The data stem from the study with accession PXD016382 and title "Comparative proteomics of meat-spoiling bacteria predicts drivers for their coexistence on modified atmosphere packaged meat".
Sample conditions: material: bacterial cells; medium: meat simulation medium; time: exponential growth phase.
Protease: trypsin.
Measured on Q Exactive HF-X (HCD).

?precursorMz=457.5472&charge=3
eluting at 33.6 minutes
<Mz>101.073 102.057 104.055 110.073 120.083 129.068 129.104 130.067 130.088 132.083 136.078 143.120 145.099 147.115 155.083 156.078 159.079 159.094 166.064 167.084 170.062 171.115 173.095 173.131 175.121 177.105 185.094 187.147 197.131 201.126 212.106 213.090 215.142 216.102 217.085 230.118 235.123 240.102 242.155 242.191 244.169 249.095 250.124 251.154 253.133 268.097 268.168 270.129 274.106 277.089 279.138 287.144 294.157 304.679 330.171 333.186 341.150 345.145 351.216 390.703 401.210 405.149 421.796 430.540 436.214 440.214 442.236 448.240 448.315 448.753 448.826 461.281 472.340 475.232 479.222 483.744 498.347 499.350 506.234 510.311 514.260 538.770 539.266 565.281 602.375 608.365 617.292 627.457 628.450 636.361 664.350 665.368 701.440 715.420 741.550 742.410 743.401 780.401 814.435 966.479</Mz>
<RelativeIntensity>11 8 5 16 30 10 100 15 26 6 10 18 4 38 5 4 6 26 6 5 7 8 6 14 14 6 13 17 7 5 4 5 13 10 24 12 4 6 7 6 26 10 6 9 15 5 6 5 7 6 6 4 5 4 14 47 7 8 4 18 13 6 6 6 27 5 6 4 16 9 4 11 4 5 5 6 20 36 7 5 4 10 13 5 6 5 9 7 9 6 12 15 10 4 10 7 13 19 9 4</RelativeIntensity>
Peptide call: M[Oxidation]EQWN[Deamidated]GFKGEK
Match probability: 99%
PTMs: oxidation on M1 and deamidation on N5
Calculated monoisotopic mass: 1369.5973 Da
Cleavages seen: 7 of 10
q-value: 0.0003
Protein: Formate acetyltransferase (pflB, A0AAW8RFT6)
Order not shown by the fragments: M1-E2, K8-E10
Annotated peaks: {"129.104": "y1-H2O", "333.186": "y6 2+", "147.115": "y1", "120.083": "F immonium", "436.214": "precursor-CH4SO 3+", "130.088": "y1-NH3", "159.094": "W immonium", "780.401": "y7", "390.703": "y7 2+", "665.368": "y6", "130.067": "y2-NH3 2+", "539.266": "y9-NH3 2+", "461.281": "y4", "101.073": "Q immonium", "249.095": "a2", "538.770": "y9-H2O 2+", "102.057": "E immonium", "341.150": "b3-CH4SO", "483.744": "y8 2+", "277.089": "b2", "405.149": "b3", "104.055": "M immonium", "475.232": "y8-NH3 2+", "213.090": "b2-CH4SO", "966.479": "y8", "304.679": "y5 2+"}